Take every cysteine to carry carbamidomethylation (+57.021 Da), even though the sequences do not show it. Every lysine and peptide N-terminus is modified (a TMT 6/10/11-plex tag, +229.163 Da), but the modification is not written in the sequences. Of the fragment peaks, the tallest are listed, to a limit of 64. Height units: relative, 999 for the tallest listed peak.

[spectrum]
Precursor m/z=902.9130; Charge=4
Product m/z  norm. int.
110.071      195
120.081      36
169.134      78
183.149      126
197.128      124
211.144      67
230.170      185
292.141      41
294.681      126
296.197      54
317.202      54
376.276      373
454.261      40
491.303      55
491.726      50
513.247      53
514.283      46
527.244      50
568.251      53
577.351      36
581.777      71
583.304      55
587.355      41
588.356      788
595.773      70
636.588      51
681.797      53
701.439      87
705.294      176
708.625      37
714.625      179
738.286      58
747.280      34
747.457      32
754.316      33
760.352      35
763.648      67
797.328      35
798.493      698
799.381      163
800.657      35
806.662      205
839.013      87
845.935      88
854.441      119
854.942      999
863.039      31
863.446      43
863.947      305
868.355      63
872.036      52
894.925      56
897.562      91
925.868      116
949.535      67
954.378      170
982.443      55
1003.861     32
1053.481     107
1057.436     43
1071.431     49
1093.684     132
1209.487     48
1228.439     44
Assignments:
  110.071 imm. H
  120.081 imm. F
  169.134 int PV-CO
  183.149 int PL-CO
  197.128 int PV
  211.144 int PL
  230.170 whole tag
  292.141 int GPH
  294.681 y3^2+
  296.197 int PVV
  317.202 b1
  376.276 y1
  454.261 b2
  491.303 y2
  491.726 b8-H3PO4^2+
  527.244 b9-H3PO4^2+
  583.304 b3
  588.356 y3
  595.773 b10-H3PO4^2+
  681.797 b12-H3PO4^2+
  701.439 y4
  747.280 b19^3+
  798.493 y5
  799.381 b5
  868.355 b15-H3PO4^2+
  897.562 y6
  925.868 b16-H3PO4^2+
  954.378 b17-H3PO4^2+
  982.443 b8-H3PO4
  1053.481 b9-H3PO4
  1071.431 b19-H3PO4^2+
  1093.684 y8
  1209.487 b21-H3PO4^2+
Candidates, best first: {"SHETDGGS(ph)AHGDEEDDGPHFEPVVPLPDK": "95%"}
Calculated mass: 3607.6146 Da | Error: +2.3 ppm | Share of listed intensity explained: 58% | Backbone bonds with an ion: 12 of 28 | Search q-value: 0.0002 | Source protein: E3 SUMO-protein ligase RanBP2 (Ranbp2, A0A8I5YC36) | Neutral mass: 3607.623 Da

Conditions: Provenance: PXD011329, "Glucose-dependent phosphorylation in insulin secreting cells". Sampled organism(s): Rattus norvegicus. Experimental condition: strain: INS-1E; material: cell lysate; medium: Krebs-Ringer bicarbonate HEPES buffer; extract: TiO2 phosphopeptide-enriched; multiplexed conditions: high glucose 16.7 mM and low glucose 2.5 mM at 5, 30 and 60 min. Proteolysis was carried out with trypsin. Tandem mass spectra were obtained on LTQ Orbitrap Elite.